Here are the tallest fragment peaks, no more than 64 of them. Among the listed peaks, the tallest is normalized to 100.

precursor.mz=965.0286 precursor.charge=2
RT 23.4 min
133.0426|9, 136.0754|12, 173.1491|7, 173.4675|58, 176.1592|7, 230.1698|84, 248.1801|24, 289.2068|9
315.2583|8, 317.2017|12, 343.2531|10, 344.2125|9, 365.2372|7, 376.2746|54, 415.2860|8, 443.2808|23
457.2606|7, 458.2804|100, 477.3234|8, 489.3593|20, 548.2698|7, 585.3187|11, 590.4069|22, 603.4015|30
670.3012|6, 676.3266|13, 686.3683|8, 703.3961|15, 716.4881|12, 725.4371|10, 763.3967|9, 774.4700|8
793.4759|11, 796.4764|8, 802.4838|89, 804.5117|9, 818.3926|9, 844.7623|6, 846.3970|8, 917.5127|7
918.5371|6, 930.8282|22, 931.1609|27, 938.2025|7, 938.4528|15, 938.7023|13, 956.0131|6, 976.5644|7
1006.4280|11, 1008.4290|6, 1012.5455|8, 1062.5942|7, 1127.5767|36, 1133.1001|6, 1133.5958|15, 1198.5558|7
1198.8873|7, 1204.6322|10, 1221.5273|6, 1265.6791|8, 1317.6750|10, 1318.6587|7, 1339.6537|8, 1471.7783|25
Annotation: 376.2746 y1+ +K[TMT6plex]; 477.3234 y2+ +T; 590.4069 y3+ +I; 802.4838 y5+ +PD; 917.5127 y6+ +D; 1133.5958 y8+ +SE; 1204.6322 y9+ +A; 1471.7783 y12+ +PGL; 343.2531 b1+ +[TMT6plex]-L; 458.2804 b2+ +D; 725.4371 b5+ +PGL; 796.4764 b6+ +A; 1012.5455 b8+ +SE; 1127.5767 b9+ +D; 1339.6537 b11+ +PD; 315.2583 a1+; 230.1698 intact tag
ID: [TMT6plex]-LDPGLASEDPDITK[TMT6plex]
Confidence: near certain
Mods: a TMT 6/10/11-plex tag on the N-terminus and a TMT 6/10/11-plex tag on K14
Formula: C79[13C]8H143N17[15N]2O29
Calculated monoisotopic mass: 1928.0508 Da
Precursor mass error: -4.2 ppm
Explained intensity: 48%
Bond coverage: 9 of 13
Neutral mass: 1928.043 Da

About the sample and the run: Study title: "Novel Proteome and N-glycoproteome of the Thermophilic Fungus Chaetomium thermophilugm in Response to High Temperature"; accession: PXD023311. Species sampled: Thermochaetoides thermophila. Sample conditions: strain: CGMCC 3.17990; material: mycelium; medium: CCM medium; time: 3 days growth; temperature: 30, 50 and 55 °C mixed in one TMT set; fraction: 5. Proteolysis: trypsin. MS instrument: Q Exactive Plus | fragmentation: HCD.